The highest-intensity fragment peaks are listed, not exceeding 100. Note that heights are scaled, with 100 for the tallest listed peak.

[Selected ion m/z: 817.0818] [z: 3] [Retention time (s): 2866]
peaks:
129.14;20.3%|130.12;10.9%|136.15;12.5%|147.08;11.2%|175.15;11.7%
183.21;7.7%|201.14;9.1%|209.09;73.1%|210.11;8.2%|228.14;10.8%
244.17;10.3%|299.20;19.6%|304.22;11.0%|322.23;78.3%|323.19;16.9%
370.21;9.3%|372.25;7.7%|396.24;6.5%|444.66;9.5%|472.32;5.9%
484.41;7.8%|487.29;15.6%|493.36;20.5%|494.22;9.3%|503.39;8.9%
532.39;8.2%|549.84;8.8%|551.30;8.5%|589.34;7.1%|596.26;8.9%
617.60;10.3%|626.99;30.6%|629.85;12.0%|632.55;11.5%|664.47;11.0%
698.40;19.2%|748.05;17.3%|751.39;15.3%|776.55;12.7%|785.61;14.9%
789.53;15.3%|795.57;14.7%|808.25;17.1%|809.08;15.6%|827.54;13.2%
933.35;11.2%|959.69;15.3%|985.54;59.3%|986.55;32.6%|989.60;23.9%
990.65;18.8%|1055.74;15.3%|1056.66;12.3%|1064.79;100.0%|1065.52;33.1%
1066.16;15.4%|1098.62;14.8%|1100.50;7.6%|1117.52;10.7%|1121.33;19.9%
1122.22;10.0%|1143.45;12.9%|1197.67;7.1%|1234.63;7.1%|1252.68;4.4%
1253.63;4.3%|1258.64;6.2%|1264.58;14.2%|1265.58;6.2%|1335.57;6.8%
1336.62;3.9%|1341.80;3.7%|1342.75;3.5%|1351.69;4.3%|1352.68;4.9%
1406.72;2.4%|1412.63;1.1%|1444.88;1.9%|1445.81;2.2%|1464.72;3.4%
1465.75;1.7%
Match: AHLPLGQSNSCGSVLPHSLATMTK 0.99
PTMs: none | Calculated mass: 2448.2253 Da | Backbone bonds with an ion: 14 of 23 | Protein match: Pleckstrin homology-like domain family B member 2 (Phldb2, Q8K1N2) | Residues: 921-944
What each peak is: y1-H2O 129.14, y1 147.08, b2 209.09, b3-H2O 304.22, b3 322.23, y8(2+) 444.66, y9(2+) 493.36, b10(2+) 503.39, b5 532.39, y5 551.30, b6 589.34, b18(3+) 596.26, b13(2+) 626.99, y6 664.47, y22(3+) 748.05, y7 751.39, y19(2+) 959.69, y9 985.54, y9 M+1 986.55, y21-H2O(2+) 1055.74, y21(2+) 1064.79, y10 1098.62, y22(2+) 1121.33, y11 1197.67, b13-H2O 1234.63, b13 1252.68, b13 M+1 1253.63, y13 1341.80, y13 M+1 1342.75, b14 1351.69, y14 1444.88, b15 1464.72, b15 M+1 1465.75

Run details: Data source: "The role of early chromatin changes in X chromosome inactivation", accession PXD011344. Source organism: Mus musculus. Experimental condition: strain: TX1072 female embryonic stem cell line or derived clone; material: embryonic stem cell nuclear extract; extract: anti-FLAG immunoprecipitation, on-bead digest. The protease here was trypsin. The measurements used Orbitrap Fusion as the mass spectrometer and HCD for fragmentation. The fragment scans are low resolution (about ±0.5 m/z).